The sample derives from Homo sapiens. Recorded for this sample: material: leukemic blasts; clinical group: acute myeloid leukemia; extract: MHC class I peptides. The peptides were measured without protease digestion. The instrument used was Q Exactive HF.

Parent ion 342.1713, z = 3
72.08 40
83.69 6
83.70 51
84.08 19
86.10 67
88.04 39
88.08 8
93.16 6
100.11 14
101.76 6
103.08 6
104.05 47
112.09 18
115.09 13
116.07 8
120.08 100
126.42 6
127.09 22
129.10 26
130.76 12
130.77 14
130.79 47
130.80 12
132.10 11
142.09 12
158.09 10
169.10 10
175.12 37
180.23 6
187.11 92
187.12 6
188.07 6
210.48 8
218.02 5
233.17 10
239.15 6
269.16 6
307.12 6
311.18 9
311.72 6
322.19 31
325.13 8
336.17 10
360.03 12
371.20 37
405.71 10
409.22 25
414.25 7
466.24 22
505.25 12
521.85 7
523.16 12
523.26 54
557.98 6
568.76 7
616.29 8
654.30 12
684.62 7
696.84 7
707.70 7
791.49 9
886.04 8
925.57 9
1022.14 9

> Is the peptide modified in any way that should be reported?
No, none to report.

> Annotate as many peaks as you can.
immonium V at 72.08; a1 at 88.04; immonium M at 104.05; immonium R-NH3 at 112.09; immonium F at 120.08; y1-NH3 at 158.09; y1 at 175.12; a2 at 187.11; y2 at 322.19; precursor-H2O^3 at 336.17; b3 at 371.20; y7^2 at 405.71; y3 at 409.22; y4 at 466.24; y5-H2O at 505.25; y5 at 523.26; b6 at 616.29; y6 at 654.30

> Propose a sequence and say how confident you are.
DVRMGGSFR
Probability: 0.99